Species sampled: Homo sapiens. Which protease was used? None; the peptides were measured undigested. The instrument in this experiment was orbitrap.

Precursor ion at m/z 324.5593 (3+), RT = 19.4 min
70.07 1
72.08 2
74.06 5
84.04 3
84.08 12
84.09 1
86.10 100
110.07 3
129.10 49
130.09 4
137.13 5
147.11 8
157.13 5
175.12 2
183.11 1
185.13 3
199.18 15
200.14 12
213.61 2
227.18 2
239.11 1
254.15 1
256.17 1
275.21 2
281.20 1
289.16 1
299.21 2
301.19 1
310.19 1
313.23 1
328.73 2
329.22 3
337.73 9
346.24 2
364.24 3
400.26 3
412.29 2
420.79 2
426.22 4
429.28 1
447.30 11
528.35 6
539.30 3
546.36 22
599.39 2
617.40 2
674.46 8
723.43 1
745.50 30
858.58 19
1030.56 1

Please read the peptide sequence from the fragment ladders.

Converting the precursor at m/z 324.5593 (3+) to neutral mass gives 970.656 Da.

y ladder as read from the C-terminus, with water plus a proton (19.018) as the base:
y1 147.11: +128.09 = K
y2 275.21: +128.10 = K
y3 346.24: +71.03 = A
y4 447.30: +101.06 = T
y5 546.36: +99.06 = V
y6 674.46: +128.10 = K
y7 745.50: +71.04 = A
y8 858.58: +113.08 = L/I
Difference between MH+ and the last y ion: 113.08 = L/I

Assigned peptide IIAKVTAKK, theoretical mass 970.654 Da. The masses do not tell L from I, so that choice is not read from the ladders.

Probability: 99%
What each peak is: y1 (147.11); y1²⁺ (74.06); y2 (275.21); y3 (346.24); y4 (447.30); y5 (546.36); y6 (674.46); y6²⁺ (337.73); y7 (745.50); y8 (858.58); b2 (227.18); y1-H2O (129.10); y1-NH3 (130.09); y3-NH3 (329.22); y4-H2O (429.28); y5-H2O (528.35); y6-H2O²⁺ (328.73); y7-H2O²⁺ (364.24); y8-H2O²⁺ (420.79); a2 (199.18); int(IA-CO) (157.13); int(IA) (185.13); int(AK) (200.14); int(AKV) (299.21); int(TAK) (301.19); int(IAK) (313.23); int(AKVT) (400.26); int(IAKV) (412.29); immonium V (72.08); immonium K-NH3 (84.08); immonium L/I (86.10)